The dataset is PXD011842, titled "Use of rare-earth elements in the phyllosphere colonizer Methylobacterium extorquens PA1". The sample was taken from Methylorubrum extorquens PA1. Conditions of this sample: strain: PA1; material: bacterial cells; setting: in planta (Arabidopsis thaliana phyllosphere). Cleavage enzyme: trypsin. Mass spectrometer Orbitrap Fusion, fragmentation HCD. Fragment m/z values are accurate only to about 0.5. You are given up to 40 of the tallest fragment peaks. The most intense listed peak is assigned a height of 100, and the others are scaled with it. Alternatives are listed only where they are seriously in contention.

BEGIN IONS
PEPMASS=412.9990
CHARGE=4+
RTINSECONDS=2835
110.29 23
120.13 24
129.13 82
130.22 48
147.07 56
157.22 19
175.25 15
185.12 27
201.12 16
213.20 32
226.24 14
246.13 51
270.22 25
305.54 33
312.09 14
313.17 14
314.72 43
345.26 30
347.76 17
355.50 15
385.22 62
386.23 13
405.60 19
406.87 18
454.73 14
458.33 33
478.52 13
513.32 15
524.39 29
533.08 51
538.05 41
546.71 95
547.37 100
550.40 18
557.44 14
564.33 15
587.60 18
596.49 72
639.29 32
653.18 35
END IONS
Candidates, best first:
1) RLDKDLVDHVIVVK	high
Formula: C74H129N21O21 | Calculated mass: 1647.9672 Da | Precursor error: -0.2 ppm | Intensity explained: 50% | Backbone bonds with an ion: 10 of 13 | Species: Methylorubrum extorquens | Neutral mass: 1647.967 Da | Order not shown by the fragments: R1-L2, L6-D8
Ions assigned: 546.71 b9(2+); 129.13 a1 or y1-H2O; 596.49 b10(2+); 385.22 b3; 147.07 y1; 246.13 y2; 314.72 b5(2+); 653.18 b11(2+); 458.33 y4; 345.26 y3; 270.22 b2; 347.76 y6(2+); 513.32 b4; 557.44 y5; 386.23 b3 iso1; 478.52 b8(2+)